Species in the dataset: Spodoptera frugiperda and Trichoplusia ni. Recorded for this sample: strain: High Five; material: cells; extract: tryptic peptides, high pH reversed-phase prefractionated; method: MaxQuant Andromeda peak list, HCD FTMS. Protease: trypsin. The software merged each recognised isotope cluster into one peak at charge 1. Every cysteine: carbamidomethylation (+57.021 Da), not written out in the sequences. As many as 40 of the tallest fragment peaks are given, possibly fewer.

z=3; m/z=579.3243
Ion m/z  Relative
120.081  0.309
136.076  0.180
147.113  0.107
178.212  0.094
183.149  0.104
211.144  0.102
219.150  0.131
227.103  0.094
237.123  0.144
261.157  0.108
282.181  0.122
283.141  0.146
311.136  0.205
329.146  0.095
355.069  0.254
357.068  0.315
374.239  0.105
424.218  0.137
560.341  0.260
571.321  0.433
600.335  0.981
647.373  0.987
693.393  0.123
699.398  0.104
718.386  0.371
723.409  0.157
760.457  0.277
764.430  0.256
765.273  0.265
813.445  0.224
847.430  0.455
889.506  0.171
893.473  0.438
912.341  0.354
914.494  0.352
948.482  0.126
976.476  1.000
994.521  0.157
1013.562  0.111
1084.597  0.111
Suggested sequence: EAGAIPLAVTNVPEINK
Estimated confidence: very high, 99%
Close rivals: none
Modifications: none | Molecular formula: C77H130N20O25 | Calculated mass: 1734.9516 Da | Mass error: -0.3 ppm | Backbone bonds with an ion: 10 of 16
Annotation: 600.335 -> y5, 914.494 -> y8, 813.445 -> y7, 311.136 -> b4-18, 723.409 -> b8, 424.218 -> b5-18, 282.181 -> internal AIP, 1013.562 -> y9, 1084.597 -> y10, 261.157 -> y2, 147.113 -> y1, 374.239 -> y3, 699.398 -> y6, 329.146 -> b4